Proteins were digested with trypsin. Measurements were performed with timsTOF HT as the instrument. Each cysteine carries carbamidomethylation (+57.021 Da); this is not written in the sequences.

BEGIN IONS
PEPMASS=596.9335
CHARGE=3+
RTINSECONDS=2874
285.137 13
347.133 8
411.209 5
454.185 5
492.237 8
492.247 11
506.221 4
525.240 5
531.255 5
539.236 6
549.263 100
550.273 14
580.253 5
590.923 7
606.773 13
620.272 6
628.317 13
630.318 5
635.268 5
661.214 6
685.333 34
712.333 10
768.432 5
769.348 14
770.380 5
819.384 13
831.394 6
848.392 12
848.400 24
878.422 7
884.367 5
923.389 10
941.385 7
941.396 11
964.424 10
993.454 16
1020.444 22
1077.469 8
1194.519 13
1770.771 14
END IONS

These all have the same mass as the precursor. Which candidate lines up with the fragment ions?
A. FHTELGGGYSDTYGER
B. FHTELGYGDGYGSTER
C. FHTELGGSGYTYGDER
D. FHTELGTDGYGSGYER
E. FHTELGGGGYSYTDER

It is B, FHTELGYGDGYGSTER. Matched b and y fragment ions: 4 for A, 13 for B, 4 for C, 3 for D and 4 for E.

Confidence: confident
Peaks accounted for: 285.137 [b2+]; 492.237 [y4+]; 531.255 [y5-H2O+]; 539.236 [b10++]; 549.263 [y5+]; 590.923 [prec-H2O+++]; 628.317 [b5+]; 685.333 [b6+]; 712.333 [y6+]; 769.348 [y7+]; 848.392 [b7+]; 884.367 [y8+]; 923.389 [y9-H2O+]; 941.396 [y9+]; 1020.444 [b9+]; 1077.469 [b10+]